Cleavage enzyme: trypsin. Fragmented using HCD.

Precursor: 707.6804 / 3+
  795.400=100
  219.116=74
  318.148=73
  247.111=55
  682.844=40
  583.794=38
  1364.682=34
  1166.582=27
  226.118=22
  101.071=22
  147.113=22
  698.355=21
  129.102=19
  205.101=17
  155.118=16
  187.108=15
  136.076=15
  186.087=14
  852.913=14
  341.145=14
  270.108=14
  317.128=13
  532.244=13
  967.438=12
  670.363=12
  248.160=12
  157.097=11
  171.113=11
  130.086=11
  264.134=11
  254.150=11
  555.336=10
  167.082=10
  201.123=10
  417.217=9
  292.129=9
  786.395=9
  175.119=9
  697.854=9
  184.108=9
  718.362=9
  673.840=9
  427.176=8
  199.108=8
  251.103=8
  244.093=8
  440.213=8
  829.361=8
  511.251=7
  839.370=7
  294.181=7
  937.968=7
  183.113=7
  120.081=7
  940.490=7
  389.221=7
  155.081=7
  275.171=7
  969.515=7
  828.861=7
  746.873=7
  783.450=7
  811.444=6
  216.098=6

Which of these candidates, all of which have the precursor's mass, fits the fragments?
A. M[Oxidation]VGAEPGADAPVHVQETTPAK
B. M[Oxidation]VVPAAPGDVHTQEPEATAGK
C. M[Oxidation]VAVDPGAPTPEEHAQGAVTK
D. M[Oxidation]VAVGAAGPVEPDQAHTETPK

The answer is M[Oxidation]VAVDPGAPTPEEHAQGAVTK, option C. b and y ion matches: 3 for A, 4 for B, 17 for C and 6 for D.

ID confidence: firm, 99%
Peak labels:
  101.07 Imm-Q
  129.10 y1-H2O
  130.09 y1-NH3
  147.11 y1
  155.08 int. PG
  171.11 int. VA
  183.11 b2-CH4SO
  186.09 int. QG
  199.11 int. PT
  201.12 y4-NH3++
  219.12 a2
  226.12 int. PGA
  247.11 b2
  248.16 y2
  254.15 b3-CH4SO
  270.11 int. DPG
  318.15 b3
  341.15 int. DPGA
  389.22 a4
  417.22 b4
  532.24 b5
  583.79 y11++
  673.84 y13-H2O++
  682.84 y13++
  718.36 y14++
  746.87 y15++
  786.40 y16-H2O++
  795.40 y16++
  811.44 y8
  852.91 y17++
  937.97 y19++
  940.49 y9
  1166.58 y11
  1364.68 y13